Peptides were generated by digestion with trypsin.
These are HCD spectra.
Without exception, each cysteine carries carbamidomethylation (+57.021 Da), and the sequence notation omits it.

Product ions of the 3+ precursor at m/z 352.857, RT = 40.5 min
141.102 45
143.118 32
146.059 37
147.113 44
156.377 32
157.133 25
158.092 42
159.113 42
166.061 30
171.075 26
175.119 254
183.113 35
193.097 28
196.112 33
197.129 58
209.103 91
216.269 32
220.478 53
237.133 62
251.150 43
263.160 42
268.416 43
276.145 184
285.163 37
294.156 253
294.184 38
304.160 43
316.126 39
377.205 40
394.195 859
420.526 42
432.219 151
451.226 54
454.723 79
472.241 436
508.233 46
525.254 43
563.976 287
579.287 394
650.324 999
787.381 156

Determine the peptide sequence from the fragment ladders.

Converting the precursor at m/z 352.857 (3+) to neutral mass gives 1055.549 Da.

y ladder as read from the C-terminus, with water plus a proton (19.018) as the base:
y1 175.119: +156.101 = R
y2 304.160: +129.041 = a mass that would fit E
y3 432.219: +128.059 = Q
y4 579.287: +147.068 = F
y5 650.324: +71.037 = A
y6 787.381: +137.057 = H
Whole peptide (MH+) minus the last y ion: 269.18 = tentatively L/I + R, order unknown

What the steps support is <gap 269.18>HAFQ<gap 129.041>R; they leave the rest open.

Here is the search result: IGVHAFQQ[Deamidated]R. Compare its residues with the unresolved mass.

The gap of 269.18 is IGV, calculated 269.174.
The gap of 129.041 is Q[Deamidated], calculated 129.043.
Calculated mass 1055.551 Da; observed 1055.549 Da.

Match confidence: secure
Fragment ions: 143.118: a2 | 158.092: y1-NH3 | 175.119: y1 | 209.103: internal-HA | 237.133: internal-VH | 294.156: internal-GVH | 304.160: y2 | 377.205: b7 2+ | 394.195: y6 2+ | 432.219: y3 | 472.241: y8 2+ | 579.287: y4 | 650.324: y5 | 787.381: y6